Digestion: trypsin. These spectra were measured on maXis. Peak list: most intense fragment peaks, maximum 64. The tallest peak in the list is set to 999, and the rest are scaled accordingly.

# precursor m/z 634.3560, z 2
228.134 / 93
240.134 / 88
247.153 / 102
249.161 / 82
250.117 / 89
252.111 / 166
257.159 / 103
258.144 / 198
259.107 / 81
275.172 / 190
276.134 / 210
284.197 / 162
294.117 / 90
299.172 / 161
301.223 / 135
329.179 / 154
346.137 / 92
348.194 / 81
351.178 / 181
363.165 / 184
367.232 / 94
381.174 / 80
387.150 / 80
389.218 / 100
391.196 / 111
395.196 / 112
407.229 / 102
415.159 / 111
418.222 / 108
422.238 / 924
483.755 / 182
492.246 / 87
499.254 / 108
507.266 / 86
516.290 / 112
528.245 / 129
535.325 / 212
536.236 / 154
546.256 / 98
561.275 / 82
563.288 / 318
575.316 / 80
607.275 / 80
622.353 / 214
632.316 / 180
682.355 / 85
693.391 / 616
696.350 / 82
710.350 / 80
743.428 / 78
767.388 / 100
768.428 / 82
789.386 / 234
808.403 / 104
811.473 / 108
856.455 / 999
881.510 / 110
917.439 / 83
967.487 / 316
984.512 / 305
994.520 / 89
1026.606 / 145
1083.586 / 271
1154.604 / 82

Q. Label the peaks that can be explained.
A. 275.172 (y2), 422.238 (y3), 535.325 (y4), 622.353 (y5), 693.391 (y6), 856.455 (y7), 984.512 (y8), 1083.586 (y9), 1154.604 (y10), 284.197 (b3), 575.316 (b5), 257.159 (y2-H2O), 258.144 (y2-NH3), 967.487 (y8-NH3), 483.755 (y8-H2O++), 228.134 (internal VQ), 276.134 (internal FQ), 299.172 (internal AVQ), 348.194 (internal SIF), 363.165 (internal QYA), 389.218 (internal IFQ), 391.196 (internal VQY)

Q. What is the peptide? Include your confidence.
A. IAVQYASIFQK, confident

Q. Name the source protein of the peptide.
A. (thale cress) hypothetical protein (AT9943_LOCUS7923, A0A7G2EEJ6), residues 341 to 351 (shared; other genes: 2).